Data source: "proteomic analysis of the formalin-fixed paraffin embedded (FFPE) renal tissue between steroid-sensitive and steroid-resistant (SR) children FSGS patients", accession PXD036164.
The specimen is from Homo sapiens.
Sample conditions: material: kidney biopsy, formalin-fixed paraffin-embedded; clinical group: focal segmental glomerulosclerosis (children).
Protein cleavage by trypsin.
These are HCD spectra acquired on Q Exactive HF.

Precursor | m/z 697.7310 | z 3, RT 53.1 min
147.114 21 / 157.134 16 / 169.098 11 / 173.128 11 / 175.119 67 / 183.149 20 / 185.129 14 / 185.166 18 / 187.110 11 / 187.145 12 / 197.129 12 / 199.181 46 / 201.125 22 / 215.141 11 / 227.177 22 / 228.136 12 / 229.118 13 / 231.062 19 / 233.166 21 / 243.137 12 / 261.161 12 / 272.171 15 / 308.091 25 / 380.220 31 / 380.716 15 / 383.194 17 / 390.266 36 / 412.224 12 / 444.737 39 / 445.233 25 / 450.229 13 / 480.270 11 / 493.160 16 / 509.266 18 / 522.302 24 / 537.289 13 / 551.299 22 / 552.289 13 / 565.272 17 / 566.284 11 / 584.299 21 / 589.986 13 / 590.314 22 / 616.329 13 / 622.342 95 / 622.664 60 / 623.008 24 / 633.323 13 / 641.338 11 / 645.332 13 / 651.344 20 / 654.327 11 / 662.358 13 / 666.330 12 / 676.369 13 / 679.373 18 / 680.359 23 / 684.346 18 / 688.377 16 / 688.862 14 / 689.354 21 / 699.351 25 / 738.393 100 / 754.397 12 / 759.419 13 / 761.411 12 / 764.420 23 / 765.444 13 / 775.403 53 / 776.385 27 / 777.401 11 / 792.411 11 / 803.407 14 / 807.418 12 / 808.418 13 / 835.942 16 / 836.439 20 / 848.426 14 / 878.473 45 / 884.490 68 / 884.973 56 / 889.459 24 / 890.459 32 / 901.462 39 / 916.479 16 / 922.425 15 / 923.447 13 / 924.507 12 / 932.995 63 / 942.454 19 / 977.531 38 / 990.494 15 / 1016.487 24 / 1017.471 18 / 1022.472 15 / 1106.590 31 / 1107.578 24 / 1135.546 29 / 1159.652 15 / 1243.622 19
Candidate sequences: {"IIPPGSGIIHQ(+0.98)VNLEYLAR": "confident, 98%"}
PTMs: deamidation on Q11
Calculated monoisotopic mass: 2090.1524 Da
Bonds covered: 11 of 18
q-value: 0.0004
Taxon: Homo sapiens
Observed mass: 2090.171 Da
Stretches of unproven order: G5-I9, Y16-A18
Annotated peaks: 884.490 [y16^2+]; 175.119 [y1]; 932.995 [y17^2+]; 199.181 [a2]; 878.473 [y7]; 977.531 [y8]; 1106.590 [y9]; 522.302 [y4]; 764.420 [y6]; 227.177 [b2]; 651.344 [y5]; 836.439 [y15^2+ 13C]; 1243.622 [y10]; 509.266 [internal-PPGSGI]; 835.942 [y15^2+]; 633.323 [y5-H2O]; 589.986 [y16^3+]; 480.270 [y8-H2O^2+]